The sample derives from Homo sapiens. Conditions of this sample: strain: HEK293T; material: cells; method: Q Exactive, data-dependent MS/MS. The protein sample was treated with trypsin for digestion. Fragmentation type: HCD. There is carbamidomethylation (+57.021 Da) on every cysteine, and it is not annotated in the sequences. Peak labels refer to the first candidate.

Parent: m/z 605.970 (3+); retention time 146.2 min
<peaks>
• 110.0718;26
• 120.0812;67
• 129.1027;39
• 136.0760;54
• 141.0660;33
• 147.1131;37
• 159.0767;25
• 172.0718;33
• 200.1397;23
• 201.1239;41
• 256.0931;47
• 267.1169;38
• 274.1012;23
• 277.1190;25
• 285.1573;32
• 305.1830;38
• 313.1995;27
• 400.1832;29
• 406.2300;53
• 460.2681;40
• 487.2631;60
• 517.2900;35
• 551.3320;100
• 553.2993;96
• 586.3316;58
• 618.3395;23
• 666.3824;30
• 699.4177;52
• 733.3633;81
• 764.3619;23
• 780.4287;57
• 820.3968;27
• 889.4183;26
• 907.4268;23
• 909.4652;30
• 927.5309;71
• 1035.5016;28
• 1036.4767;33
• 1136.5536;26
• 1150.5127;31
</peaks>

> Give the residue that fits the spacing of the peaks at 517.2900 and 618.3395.
The gap comes to 101.0495. The residue that fits is threonine (T), residue mass 101.0477.

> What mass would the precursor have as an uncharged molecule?
(m/z − 1.00728) × 3 = 1814.888 Da.

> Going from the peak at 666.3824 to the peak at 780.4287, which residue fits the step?
The distance between the peaks is 114.0463, which fits the residue mass of asparagine (N), 114.0429.

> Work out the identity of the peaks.
  147.1131 y1
  305.1830 y3
  406.2300 y4
  553.2993 y5
  666.3824 y6
  780.4287 y7
  909.4652 y8
  313.1995 b3
  460.2681 b4
  517.2900 b5
  618.3395 b6
  733.3633 b7
  820.3968 b8
  907.4268 b9
  1036.4767 b10
  1150.5127 b11
  129.1027 y1-H2O
  200.1397 y2-H2O
  201.1239 y2-NH3
  889.4183 b9-H2O
  141.0660 internal-GT-H2O
  159.0767 internal-GT
  120.0812 immonium F

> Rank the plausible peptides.
#1 RGVFGTDSSENIFTSAK (confident, 99%)

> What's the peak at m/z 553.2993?
m/z 553.2993 is identified as y5, representing the last 5 residues (FTSAK), charge 1+.

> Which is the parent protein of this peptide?
Intraflagellar transport-associated protein (IFTAP, Q86VG3), residues 52 to 68.